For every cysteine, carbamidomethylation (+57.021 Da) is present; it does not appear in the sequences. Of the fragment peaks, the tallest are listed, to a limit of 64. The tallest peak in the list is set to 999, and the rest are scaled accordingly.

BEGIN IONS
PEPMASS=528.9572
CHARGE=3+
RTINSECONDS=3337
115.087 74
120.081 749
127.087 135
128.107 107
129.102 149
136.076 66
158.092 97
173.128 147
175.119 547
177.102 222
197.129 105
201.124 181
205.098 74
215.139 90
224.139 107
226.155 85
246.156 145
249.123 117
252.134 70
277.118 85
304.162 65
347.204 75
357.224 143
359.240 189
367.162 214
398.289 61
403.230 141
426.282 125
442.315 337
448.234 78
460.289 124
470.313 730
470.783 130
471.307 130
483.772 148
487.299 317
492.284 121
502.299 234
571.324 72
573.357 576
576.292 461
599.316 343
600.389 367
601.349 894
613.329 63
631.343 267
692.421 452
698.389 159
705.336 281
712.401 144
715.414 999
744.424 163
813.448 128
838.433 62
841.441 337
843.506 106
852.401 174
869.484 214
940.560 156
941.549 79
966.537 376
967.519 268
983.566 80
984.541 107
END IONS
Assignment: IRAEEIEIEVVER [very high, 99%]
Calculated mass: 1583.8519 Da; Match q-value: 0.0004; Protein: Band 7 domain-containing protein (DPMN_008457, A0A9D4RZP2); Residues whose order the peaks leave open: I1-E5
Matched peaks: 127.09 -> b2-NH3²⁺, 158.09 -> y1-NH3, 175.12 -> y1, 304.16 -> y2, 403.23 -> y3, 502.30 -> y4, 571.32 -> a5, 599.32 -> b5, 613.33 -> y5-H2O, 631.34 -> y5, 712.40 -> b6, 744.42 -> y6, 813.45 -> a7, 841.44 -> b7

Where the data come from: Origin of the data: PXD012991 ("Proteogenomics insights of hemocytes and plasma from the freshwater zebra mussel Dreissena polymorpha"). Sample organism: Dreissena polymorpha. Enzymatic digestion was performed using trypsin. The measurements were made on Q Exactive.